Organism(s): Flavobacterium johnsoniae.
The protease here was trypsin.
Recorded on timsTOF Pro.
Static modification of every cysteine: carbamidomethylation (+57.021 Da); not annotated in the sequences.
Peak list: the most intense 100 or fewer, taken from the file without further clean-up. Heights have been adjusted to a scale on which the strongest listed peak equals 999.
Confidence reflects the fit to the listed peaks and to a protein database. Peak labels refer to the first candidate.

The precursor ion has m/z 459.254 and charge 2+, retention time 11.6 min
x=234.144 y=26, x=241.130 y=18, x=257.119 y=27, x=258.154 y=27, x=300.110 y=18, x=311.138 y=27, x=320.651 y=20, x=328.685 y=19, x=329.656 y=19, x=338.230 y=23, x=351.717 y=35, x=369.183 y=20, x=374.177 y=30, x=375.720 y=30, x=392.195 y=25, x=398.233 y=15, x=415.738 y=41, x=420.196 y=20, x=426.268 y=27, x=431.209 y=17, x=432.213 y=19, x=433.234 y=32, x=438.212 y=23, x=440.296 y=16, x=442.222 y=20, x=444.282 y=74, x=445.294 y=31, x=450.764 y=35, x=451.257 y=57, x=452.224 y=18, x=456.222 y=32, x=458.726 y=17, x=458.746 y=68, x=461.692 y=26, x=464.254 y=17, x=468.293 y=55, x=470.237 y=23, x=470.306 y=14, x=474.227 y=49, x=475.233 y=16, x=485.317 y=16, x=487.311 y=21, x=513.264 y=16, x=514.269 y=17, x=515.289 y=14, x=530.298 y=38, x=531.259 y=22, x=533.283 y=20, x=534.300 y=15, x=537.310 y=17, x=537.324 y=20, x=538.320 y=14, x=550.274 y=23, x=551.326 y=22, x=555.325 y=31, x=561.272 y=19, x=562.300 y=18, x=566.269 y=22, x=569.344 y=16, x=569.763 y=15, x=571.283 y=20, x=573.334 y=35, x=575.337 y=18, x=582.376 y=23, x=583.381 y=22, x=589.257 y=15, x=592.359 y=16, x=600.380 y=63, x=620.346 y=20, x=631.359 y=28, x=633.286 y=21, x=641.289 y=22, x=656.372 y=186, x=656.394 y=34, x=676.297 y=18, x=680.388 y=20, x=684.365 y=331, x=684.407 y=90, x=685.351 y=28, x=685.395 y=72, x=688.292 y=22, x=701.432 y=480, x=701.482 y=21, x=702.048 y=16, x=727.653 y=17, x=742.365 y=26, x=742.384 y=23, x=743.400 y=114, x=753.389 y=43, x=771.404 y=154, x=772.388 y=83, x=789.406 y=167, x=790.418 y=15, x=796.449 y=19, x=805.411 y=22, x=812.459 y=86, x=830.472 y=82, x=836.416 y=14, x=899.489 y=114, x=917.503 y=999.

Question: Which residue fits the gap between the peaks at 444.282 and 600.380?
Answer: With a residue mass of 156.101, arginine (R) matches the gap of 156.098.

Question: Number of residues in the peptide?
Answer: It has 8 residues.

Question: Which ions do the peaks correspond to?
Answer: 234.144: y2, 444.282: y4, 600.380: y5, 701.432: y6, 830.472: y7, 415.738: y7^2+, 474.227: b4, 571.283: b5, 684.365: b6, 771.404: b7, 426.268: y4-H2O, 582.376: y5-H2O, 684.407: y6-NH3, 812.459: y7-H2O, 456.222: b4-H2O, 753.389: b7-H2O, 656.372: a6, 743.400: a7, 917.503: parent, 468.293: int TRPL, 475.233: b4 13C

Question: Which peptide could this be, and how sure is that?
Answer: SETRPLSK (confident)

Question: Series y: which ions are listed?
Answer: y2, y4, y5, y6 and y7.

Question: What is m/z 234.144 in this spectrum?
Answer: The ion observed at m/z 234.144 is y2. It represents the last 2 residues (SK), charge 1+.

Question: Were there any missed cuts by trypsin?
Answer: None.